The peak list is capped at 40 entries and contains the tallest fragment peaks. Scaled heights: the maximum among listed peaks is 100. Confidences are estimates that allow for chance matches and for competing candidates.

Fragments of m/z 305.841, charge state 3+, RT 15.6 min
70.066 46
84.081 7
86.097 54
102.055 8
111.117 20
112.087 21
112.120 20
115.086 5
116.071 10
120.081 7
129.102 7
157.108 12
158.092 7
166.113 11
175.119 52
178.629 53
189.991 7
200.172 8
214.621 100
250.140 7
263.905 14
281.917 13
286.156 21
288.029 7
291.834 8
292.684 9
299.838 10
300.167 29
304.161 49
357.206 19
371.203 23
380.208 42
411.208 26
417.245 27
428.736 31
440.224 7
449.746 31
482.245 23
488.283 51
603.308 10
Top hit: RRDALER, high
Elemental formula: C36H66N16O12
Share of listed intensity explained: 61%
Protein's organism: Mus musculus
Measured neutral mass: 914.501 Da
Order not fixed by the main ion series: none
Peaks accounted for: {"y1": 175.119, "y2": 304.161, "y3": 417.245, "y4": 488.283, "y5": 603.308, "y6 2+": 380.208, "b2 2+": 157.108, "b3 2+": 214.621, "b4 2+": 250.140, "b6 2+": 371.203, "y1-NH3": 158.092, "b3-NH3": 411.208, "b4-NH3": 482.245, "precursor-H2O 3+": 299.838, "precursor-NH3 3+": 300.167, "immonium L/I": 86.097, "immonium E": 102.055, "immonium R-NH3": 112.087}

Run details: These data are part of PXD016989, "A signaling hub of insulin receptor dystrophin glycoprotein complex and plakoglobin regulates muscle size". The sample analysed here came from Mus musculus. Experimental condition: extract: anion exchange (Resource Q) protein complex fraction, SDS-PAGE lane in-gel digest. Protease for the digest: trypsin. Acquisition: HCD on Q Exactive.